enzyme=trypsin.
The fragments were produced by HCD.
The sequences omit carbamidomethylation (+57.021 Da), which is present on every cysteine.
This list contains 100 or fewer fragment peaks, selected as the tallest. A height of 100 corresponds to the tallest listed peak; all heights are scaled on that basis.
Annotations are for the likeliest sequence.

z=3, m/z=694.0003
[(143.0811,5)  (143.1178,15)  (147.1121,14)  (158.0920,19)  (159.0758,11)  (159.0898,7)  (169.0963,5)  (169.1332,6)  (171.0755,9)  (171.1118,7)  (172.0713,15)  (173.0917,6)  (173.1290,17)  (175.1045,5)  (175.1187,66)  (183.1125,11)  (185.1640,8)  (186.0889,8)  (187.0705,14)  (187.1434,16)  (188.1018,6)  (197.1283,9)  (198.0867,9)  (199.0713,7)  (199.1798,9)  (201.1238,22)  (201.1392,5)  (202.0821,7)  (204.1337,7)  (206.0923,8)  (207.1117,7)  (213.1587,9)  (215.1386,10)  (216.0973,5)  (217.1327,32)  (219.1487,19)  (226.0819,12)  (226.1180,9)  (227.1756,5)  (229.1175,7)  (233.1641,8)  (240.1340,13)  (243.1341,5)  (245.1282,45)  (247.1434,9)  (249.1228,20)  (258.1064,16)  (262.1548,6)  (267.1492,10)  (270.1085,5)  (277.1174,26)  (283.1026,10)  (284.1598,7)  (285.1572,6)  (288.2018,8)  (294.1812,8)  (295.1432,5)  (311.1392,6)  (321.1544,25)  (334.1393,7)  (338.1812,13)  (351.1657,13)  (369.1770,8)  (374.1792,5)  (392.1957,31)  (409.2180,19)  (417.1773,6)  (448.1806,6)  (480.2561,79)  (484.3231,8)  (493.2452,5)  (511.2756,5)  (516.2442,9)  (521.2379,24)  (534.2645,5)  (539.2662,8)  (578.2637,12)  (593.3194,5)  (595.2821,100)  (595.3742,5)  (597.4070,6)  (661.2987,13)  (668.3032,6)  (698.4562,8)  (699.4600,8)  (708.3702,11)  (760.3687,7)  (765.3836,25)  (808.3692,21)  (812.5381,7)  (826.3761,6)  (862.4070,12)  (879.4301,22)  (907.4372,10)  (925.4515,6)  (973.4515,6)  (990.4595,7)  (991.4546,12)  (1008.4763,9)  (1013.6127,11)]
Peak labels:
  175.1187 y1
  338.1812 y2
  409.2180 y3
  480.2561 y4
  595.2821 y5
  708.3702 y6
  765.3836 y7
  879.4301 y8
  1008.4763 y9
  245.1282 b2
  392.1957 b3
  539.2662 b4
  668.3032 b5
  826.3761 b7
  925.4515 b8
  158.0920 y1-NH3
  321.1544 y2-NH3
  862.4070 y8-NH3
  990.4595 y9-H2O
  991.4546 y9-NH3
  808.3692 b7-H2O
  907.4372 b8-H2O
  217.1327 a2
  143.0811 internal AA
  143.1178 internal GI-CO
  159.0758 internal GT
  171.1118 internal GI
  172.0713 internal NG
  173.1290 internal TV-CO
  183.1125 internal TV-H2O
  187.0705 internal EG
  201.1238 internal TV
  219.1487 internal VF-CO
  229.1175 internal ID
  247.1434 internal VF
  249.1228 internal FE-CO
  258.1064 internal DAA
  267.1492 internal FF-CO
  277.1174 internal FE
  285.1572 internal NGI
  295.1432 internal FF
  334.1393 internal FEG
  448.1806 internal FENG
  521.2379 internal PFFE
  578.2637 internal PFFEG
Best candidate: FPFFEGTVFENGIDAAYR [almost certain, 99%]
PTMs: none; Elemental formula: C99H134N22O28; Error: +2.5 ppm; Share of listed intensity explained: 67%; Bonds covered: 15 of 17; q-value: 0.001; Observed mass: 2078.979 Da; Peptide ends: one end was not made by the enzyme; Residues whose order the peaks leave open: F1-P2, G6-T7